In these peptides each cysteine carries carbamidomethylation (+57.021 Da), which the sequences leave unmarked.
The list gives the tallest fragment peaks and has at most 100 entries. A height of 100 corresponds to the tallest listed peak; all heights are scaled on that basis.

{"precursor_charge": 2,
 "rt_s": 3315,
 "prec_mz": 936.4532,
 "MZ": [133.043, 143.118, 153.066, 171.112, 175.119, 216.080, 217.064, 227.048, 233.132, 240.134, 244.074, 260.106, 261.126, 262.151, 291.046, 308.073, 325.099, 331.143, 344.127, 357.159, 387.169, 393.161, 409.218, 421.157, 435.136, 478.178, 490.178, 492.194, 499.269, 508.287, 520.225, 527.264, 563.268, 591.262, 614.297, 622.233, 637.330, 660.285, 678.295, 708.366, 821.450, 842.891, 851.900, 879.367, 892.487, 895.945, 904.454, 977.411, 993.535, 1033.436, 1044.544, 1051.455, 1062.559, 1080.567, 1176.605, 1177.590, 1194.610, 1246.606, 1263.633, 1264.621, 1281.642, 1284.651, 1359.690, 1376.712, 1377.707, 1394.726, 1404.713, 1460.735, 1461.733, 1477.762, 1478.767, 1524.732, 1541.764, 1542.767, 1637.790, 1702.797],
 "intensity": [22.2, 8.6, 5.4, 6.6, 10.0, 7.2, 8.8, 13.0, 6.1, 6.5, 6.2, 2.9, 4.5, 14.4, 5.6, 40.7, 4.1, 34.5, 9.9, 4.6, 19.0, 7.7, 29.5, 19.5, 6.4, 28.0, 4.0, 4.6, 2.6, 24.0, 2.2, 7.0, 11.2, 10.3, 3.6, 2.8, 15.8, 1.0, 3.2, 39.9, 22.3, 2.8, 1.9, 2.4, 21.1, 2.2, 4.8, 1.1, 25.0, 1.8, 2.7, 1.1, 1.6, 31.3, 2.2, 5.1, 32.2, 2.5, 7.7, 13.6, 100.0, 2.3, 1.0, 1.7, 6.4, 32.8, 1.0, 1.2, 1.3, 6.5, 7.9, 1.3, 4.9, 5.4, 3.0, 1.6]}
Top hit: unidentified

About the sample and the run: Digestion of the proteins employed trypsin. Instrument = Q Exactive HF.